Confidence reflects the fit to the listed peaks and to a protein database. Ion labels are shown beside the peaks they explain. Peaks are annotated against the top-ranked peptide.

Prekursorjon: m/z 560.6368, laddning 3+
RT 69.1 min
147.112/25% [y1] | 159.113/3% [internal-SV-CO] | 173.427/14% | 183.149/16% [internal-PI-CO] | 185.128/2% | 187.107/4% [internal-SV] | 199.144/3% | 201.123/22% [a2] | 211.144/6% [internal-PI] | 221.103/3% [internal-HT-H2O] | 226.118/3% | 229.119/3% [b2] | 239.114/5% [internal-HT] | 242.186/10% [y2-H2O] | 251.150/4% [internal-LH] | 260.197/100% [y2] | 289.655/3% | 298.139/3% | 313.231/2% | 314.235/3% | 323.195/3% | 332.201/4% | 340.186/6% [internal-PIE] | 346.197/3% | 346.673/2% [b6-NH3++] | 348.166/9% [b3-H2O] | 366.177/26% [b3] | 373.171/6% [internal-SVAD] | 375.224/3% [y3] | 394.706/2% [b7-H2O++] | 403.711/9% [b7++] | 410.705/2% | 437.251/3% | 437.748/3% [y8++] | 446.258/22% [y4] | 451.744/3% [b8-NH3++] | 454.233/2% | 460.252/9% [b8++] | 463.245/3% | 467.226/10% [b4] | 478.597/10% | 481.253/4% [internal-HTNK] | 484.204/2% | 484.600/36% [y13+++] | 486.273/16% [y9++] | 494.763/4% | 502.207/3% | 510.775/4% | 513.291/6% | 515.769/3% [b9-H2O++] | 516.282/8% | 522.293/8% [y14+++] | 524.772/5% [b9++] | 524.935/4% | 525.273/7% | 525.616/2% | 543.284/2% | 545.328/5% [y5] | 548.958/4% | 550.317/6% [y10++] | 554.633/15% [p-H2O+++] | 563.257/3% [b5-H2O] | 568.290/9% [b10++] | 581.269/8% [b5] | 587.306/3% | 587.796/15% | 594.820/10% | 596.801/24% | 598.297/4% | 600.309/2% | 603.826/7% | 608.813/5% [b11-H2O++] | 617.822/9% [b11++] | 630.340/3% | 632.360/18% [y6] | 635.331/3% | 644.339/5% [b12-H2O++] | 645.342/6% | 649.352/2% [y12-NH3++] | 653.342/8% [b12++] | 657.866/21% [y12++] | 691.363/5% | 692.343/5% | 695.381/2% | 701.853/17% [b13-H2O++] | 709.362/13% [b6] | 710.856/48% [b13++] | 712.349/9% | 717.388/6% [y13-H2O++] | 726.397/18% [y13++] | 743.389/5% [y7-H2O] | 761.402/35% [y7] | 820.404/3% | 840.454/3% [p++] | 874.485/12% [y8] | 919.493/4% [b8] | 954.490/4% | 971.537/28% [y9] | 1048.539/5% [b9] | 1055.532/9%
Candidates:
- DLHTNKPIESVADLK: 99%
Modifications: none | Mass error: -0.3 ppm | Explained intensity: 76% | Backbone bonds with an ion: 14 of 14 | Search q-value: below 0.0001 | Order not fixed by the main ion series: none

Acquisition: Conditions of this sample: material: cell lysate; treatment: vehicle (DMSO); time: 4 h. The proteins underwent trypsin digestion. The instrument used was Orbitrap Fusion.